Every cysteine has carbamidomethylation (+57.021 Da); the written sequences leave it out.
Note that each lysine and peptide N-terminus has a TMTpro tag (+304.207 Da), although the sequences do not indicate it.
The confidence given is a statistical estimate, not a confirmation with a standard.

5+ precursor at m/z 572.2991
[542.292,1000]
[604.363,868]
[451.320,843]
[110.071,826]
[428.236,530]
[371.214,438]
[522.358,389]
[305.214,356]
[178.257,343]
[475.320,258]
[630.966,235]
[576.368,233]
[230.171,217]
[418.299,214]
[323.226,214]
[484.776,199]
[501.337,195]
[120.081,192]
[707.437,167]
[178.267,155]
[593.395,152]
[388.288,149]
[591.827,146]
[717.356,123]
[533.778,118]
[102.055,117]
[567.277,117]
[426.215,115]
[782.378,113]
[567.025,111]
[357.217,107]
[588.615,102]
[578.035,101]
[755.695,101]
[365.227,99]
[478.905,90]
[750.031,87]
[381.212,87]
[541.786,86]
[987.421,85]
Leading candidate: LGEHNIDVLEGNEQFINAAK with a calcium ion in place of two protons (+37.947 Da) (unlocalised) 0.90
Protein: Trypsin (P00761)
Residues: 58-77
Organism: Sus scrofa
Fragment ions:
[542.292,1000] b7++
[604.363,868] b3
[451.320,843] y1
[110.071,826] Imm-H
[428.236,530] b5++
[371.214,438] b4++
[522.358,389] y2
[305.214,356] tag ion
[178.257,343] ?
[475.320,258] b2
[630.966,235] ?
[576.368,233] a3
[230.171,217] ?
[418.299,214] b1
[323.226,214] ?
[484.776,199] b6++
[501.337,195] ?
[120.081,192] Imm-F
[707.437,167] y4
[178.267,155] ?
[593.395,152] y3
[388.288,149] ?
[591.827,146] b8++
[717.356,123] y10++
[533.778,118] b7-NH3++
[102.055,117] Imm-E
[567.277,117] ?
[426.215,115] ?
[782.378,113] ?
[567.025,111] ?
[357.217,107] ?
[588.615,102] ?
[578.035,101] ?
[755.695,101] ?
[365.227,99] ?
[478.905,90] ?
[750.031,87] ?
[381.212,87] ?
[541.786,86] ?
[987.421,85] ?

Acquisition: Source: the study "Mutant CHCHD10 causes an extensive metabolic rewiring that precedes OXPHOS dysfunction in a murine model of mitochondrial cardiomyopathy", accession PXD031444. The sample comes from Mus musculus. The sample: material: heart. Protein digestion was performed with trypsin. Peptides were fragmented with HCD and the spectra were recorded on Orbitrap Fusion Lumos.